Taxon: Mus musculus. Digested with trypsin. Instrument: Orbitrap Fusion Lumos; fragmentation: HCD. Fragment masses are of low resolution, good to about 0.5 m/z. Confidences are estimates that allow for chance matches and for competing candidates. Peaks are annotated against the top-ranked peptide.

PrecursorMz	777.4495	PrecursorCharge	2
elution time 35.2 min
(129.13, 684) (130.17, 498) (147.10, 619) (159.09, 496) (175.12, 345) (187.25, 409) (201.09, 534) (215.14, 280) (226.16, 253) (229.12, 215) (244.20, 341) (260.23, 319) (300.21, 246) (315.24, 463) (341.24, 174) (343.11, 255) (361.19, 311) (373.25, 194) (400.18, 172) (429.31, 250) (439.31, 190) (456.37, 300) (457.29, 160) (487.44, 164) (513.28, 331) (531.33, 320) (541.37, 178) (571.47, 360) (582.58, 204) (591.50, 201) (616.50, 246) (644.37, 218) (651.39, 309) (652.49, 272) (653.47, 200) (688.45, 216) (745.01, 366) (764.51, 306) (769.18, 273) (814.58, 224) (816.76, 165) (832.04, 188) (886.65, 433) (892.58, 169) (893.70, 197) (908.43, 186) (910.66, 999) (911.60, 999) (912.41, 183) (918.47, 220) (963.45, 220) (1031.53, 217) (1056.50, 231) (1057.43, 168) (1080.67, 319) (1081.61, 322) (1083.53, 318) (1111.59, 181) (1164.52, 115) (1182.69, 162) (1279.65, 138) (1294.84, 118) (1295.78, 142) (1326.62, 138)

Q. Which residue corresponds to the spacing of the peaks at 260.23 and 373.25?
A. The gap comes to 113.02. The residue that fits is leucine or isoleucine (L/I), residue mass 113.08.

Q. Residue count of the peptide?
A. 15 residues.

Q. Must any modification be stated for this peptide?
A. No, nothing to report.

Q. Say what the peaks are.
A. 147.10 y1 +K; 260.23 y2 +I; 373.25 y3 +I; 571.47 y5 +PT; 910.66 y8 +PKN; 1080.67 y10 +GI; 159.09 b2 +TG; 361.19 b4 +SD; 531.33 b6 +LG; 644.37 b7 +I; 591.50 b12++; 1294.84 b13 +I; 129.13 y1-H2O; 892.58 y8-H2O; 343.11 b4-H2O; 513.28 b6-H2O

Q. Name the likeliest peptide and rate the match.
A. TGSDLGIPKNPTIIK
Assignment confidence: 98%

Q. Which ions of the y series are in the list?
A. y1, y2, y3, y5, y8 and y10.

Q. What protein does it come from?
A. Reticulon-3 (Rtn3, Q9ES97), residues 732 to 746.